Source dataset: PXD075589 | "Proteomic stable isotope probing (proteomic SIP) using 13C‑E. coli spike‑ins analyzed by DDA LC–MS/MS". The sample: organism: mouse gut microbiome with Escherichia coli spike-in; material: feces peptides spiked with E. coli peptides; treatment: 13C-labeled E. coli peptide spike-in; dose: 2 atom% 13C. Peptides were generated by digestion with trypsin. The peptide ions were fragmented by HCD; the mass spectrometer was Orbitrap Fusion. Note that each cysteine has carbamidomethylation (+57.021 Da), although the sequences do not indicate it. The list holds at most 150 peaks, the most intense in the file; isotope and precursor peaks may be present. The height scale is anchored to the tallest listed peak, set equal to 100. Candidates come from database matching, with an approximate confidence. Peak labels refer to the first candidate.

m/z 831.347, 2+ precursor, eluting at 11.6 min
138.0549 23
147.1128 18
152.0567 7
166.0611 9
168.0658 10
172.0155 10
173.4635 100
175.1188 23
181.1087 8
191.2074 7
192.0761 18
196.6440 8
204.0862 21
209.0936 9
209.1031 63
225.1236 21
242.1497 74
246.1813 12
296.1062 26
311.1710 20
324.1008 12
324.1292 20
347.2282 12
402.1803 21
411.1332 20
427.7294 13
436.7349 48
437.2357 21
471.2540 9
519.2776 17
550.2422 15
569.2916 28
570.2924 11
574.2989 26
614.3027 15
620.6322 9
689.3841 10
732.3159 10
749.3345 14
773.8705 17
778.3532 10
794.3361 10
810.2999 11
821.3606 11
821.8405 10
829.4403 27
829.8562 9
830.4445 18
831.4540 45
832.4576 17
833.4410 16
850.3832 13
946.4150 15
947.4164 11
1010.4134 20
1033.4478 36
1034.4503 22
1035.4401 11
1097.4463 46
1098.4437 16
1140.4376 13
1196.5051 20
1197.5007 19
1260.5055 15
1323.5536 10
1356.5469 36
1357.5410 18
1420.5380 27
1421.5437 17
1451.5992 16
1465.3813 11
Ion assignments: [(175.12, "y1 +R"), (550.24, "y4 +M[+15.9949]NN"), (749.33, "y6 +AQ"), (850.38, "y7 +T"), (1010.41, "y8 +C"), (1097.45, "y9 +S"), (1260.51, "y10 +Y"), (1420.54, "y11 +C"), (242.15, "b2 +LQ"), (402.18, "b3 +C"), (614.30, "y5-CH4SO"), (732.32, "y6-NH3"), (946.42, "y8-CH4SO"), (1033.45, "y9-CH4SO"), (1196.51, "y10-CH4SO"), (1356.55, "y11-CH4SO"), (225.12, "b2-NH3"), (411.13, "internal-CYS"), (947.42, "y8-CH4SO isotope"), (1034.45, "y9-CH4SO isotope"), (1098.44, "y9 isotope"), (1197.50, "y10-CH4SO isotope"), (1357.54, "y11-CH4SO isotope"), (1421.54, "y11 isotope")]
Hits:
#1 LQCYSCTAQM[+15.9949]NNR (confidence 99%)
Chemical formula: C64H104N22O24S3 | Monoisotopic mass: 1660.6756 Da | Explained intensity: 39% | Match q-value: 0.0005 | Precursor neutral mass: 1660.679 Da | Peptide ends: one end was not made by the enzyme | Stretches of unproven order: L1-Q2, A8-Q9, M10-N12